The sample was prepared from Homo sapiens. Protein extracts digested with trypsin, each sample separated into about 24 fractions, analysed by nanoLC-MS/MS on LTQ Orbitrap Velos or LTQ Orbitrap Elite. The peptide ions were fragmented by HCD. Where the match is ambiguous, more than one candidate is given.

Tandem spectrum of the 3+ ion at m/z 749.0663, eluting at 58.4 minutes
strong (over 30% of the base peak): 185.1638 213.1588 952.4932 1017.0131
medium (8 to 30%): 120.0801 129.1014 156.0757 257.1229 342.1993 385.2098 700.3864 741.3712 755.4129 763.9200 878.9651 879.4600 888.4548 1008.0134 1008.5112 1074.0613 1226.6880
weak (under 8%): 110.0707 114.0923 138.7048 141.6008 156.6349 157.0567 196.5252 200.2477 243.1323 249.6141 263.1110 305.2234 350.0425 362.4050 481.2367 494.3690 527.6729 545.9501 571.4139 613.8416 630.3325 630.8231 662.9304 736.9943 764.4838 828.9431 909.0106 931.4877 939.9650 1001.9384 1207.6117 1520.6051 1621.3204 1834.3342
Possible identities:
1. VIEFTEQTAPKIFGGEIKTH, highly likely, 90%
Formula: C103H161N25O31; Monoisotopic mass: 2244.1790 Da; Organism: Homo sapiens; Measured neutral mass: 2244.177 Da; Stretches of unproven order: V1-I2, T5-E6, Q7-A9, P10-I12, G14-I17
What each peak is: {"185.16": "a2+", "1017.01": "y18++", "213.16": "b2+", "952.49": "y17++", "879.46": "y16++ 13C", "1008.51": "y18-NH3++", "156.08": "y1+", "878.97": "y16++", "1226.69": "y11+", "257.12": "y2+", "888.45": "y8+", "1008.01": "y18-H2O++", "342.20": "b3+", "741.37": "y7+", "385.21": "y3+", "120.08": "immonium F", "755.41": "y14-NH3++", "763.92": "y14++", "613.84": "y11++", "243.13": "internal IE", "110.07": "immonium H"}